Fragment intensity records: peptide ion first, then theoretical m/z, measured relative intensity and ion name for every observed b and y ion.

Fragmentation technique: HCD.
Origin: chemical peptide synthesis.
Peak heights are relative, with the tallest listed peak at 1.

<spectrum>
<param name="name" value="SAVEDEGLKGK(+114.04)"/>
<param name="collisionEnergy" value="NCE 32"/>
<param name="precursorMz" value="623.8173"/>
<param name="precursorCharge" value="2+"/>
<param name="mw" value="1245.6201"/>
<mz>159.076 258.145 261.156 318.177 387.187 430.727 446.272 495.249 502.214 544.783 559.356 580.301 616.378 631.257 688.278 745.420 801.362 860.447 986.479 989.490 1088.558</mz>
<y>0.650 0.510 0.150 0.340 0.160 0.010 0.670 0.040 0.080 0.130 0.210 0.010 0.730 0.020 0.030 0.430 0.020 0.980 0.020 1.000 0.200</y>
<assignment>"b(2)" "b(3)" "y(1)" "y(2)" "b(4)" "y(7) 2+" "y(3)" "y(8) 2+" "b(5)" "y(9) 2+" "y(4)" "y(10) 2+" "y(5)" "b(6)" "b(7)" "y(6)" "b(8)" "y(7)" "b(10)" "y(8)" "y(9)"</assignment>
</spectrum>

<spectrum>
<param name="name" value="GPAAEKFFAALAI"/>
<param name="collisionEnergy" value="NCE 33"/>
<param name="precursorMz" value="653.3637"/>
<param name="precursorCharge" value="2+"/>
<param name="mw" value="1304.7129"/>
<mz>132.102 155.081 203.139 226.119 297.156 316.223 424.719 426.198 460.237 495.756 552.298 554.293 701.362 848.430 880.529 919.467 990.504 1009.572 1103.588 1174.625</mz>
<y>0.270 0.100 0.500 0.120 0.100 0.030 0.020 0.110 0.080 0.180 0.030 0.080 0.090 0.080 0.020 0.210 1.000 0.010 0.260 0.070</y>
<assignment>"y(1)" "b(2)" "y(2)" "b(3)" "b(4)" "y(3)" "b(8) 2+" "b(5)" "b(9) 2+" "b(10) 2+" "b(11) 2+" "b(6)" "b(7)" "b(8)" "y(8)" "b(9)" "b(10)" "y(9)" "b(11)" "b(12)"</assignment>
</spectrum>

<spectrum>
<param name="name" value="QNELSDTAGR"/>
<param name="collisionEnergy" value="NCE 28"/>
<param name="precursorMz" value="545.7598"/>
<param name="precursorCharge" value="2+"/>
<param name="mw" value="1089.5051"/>
<mz>175.119 232.140 243.109 303.178 360.188 372.151 404.225 485.235 519.252 606.284 719.368 848.411 962.454</mz>
<y>0.050 0.080 0.100 0.100 0.020 0.110 0.240 0.020 0.320 1.000 0.380 0.270 0.080</y>
<assignment>"y(1)" "y(2)" "b(2)" "y(3)" "y(7) 2+" "b(3)" "y(4)" "b(4)" "y(5)" "y(6)" "y(7)" "y(8)" "y(9)"</assignment>
</spectrum>

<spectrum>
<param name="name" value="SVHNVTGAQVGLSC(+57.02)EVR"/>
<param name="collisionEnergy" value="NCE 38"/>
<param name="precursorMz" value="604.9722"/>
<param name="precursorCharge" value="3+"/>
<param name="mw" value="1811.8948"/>
<mz>175.119 274.187 282.134 324.167 325.650 348.177 383.696 403.230 438.210 447.725 537.278 563.261 638.326 650.293 695.347 763.377 766.384 820.398 894.443 919.467 1047.525 1050.533</mz>
<y>0.220 0.220 0.010 0.150 0.030 0.030 0.080 0.070 0.230 0.020 0.240 0.190 0.110 0.570 0.180 0.210 0.220 1.000 0.200 0.300 0.020 0.040</y>
<assignment>"y(1)" "y(2)" "y(4) 2+" "b(3)" "y(5) 2+" "b(7) 2+" "b(8) 2+" "y(3)" "b(4)" "b(9) 2+" "b(5)" "y(4)" "b(6)" "y(5)" "b(7)" "y(6)" "b(8)" "y(7)" "b(9)" "y(8)" "y(9)" "b(11)"</assignment>
</spectrum>

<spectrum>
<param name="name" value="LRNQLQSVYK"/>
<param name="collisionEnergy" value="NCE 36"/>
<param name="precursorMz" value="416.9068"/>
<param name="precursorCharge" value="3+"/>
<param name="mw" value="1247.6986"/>
<mz>147.113 192.621 256.651 270.192 310.176 384.235 409.245 496.277 512.294 624.335 625.378 737.419 753.437</mz>
<y>0.380 0.030 0.050 0.150 0.660 0.360 0.090 0.300 1.000 0.100 0.150 0.020 0.020</y>
<assignment>"y(1)" "b(3) 2+" "b(4) 2+" "b(2)" "y(2)" "b(3)" "y(3)" "y(4)" "b(4)" "y(5)" "b(5)" "y(6)" "b(6)"</assignment>
</spectrum>

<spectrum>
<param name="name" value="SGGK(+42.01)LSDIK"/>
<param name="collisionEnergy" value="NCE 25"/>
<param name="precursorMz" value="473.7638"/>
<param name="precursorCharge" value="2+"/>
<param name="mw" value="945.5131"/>
<mz>145.061 147.113 202.082 260.197 372.188 375.224 401.737 430.248 462.256 485.272 572.304 575.340 687.331 745.445 800.415 802.467 859.488</mz>
<y>0.270 0.360 0.100 0.750 0.580 0.120 0.450 0.300 0.660 0.270 0.050 1.000 0.240 0.160 0.100 0.530 0.150</y>
<assignment>"b(2)" "y(1)" "b(3)" "y(2)" "b(4)" "y(3)" "y(7) 2+" "y(8) 2+" "y(4)" "b(5)" "b(6)" "y(5)" "b(7)" "y(6)" "b(8)" "y(7)" "y(8)"</assignment>
</spectrum>

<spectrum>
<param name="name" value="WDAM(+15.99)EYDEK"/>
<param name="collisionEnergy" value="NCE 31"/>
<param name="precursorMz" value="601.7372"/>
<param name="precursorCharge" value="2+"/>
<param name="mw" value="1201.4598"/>
<mz>147.113 276.155 302.114 373.151 391.182 451.184 520.186 554.246 683.288 830.324 901.361 1016.388</mz>
<y>0.330 0.760 0.380 0.150 0.330 0.030 0.070 0.390 0.400 0.310 0.730 1.000</y>
<assignment>"y(1)" "y(2)" "b(2)" "b(3)" "y(3)" "y(7) 2+" "b(4)" "y(4)" "y(5)" "y(6)" "y(7)" "y(8)"</assignment>
</spectrum>